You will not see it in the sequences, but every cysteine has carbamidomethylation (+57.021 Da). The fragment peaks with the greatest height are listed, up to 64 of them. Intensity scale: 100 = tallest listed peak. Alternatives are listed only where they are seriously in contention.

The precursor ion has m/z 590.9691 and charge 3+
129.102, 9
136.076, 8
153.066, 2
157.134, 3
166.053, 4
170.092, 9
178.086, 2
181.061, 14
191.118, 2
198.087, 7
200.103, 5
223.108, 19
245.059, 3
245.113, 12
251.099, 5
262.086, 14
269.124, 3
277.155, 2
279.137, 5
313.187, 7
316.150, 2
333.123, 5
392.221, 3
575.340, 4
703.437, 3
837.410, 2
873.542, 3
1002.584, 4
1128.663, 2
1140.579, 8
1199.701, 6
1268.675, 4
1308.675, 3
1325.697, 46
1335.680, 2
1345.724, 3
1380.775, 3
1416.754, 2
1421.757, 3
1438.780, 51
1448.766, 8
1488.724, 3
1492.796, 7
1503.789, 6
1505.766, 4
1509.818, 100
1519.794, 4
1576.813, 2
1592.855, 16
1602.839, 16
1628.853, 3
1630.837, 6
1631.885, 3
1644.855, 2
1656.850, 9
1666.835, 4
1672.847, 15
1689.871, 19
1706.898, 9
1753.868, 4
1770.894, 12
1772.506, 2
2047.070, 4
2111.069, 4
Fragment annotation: 837.410 = y7, 1140.579 = y9 +FR, 1268.675 = y10 +K, 1325.697 = y11 +G, 1438.780 = y12 +L, 1509.818 = y13 +A, 1656.850 = y14 +M[Oxidation], 262.086 = b2 +NM[Oxidation], 333.123 = b3 +A, 1308.675 = y11-17, 1421.757 = y12-17, 1492.796 = y13-17, 1592.855 = y14-64, 198.087 = b2-64, 245.059 = b2-17, 269.124 = b3-64, 1770.894 = prec, 136.076 = imm. Y
Peptide call: NM[Oxidation]ALGKFRAALRDYE
Estimated probability: 99%
Intensity explained: 54%; Backbone bonds with an ion: 7 of 14; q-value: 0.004; Taxon: Homo sapiens; Neutral mass: 1769.885 Da; Peptide ends: one end was not made by the enzyme

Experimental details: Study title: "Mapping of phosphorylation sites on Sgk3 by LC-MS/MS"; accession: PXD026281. The biological source of the sample is Homo sapiens. Recorded for this sample: strain: HEK 293T cells (expression host); material: purified recombinant Sgk3 protein; extract: GluC digest. Protease used: Glu-C. MS instrument: Q Exactive. Note that fragments of known charge are reported as if singly charged.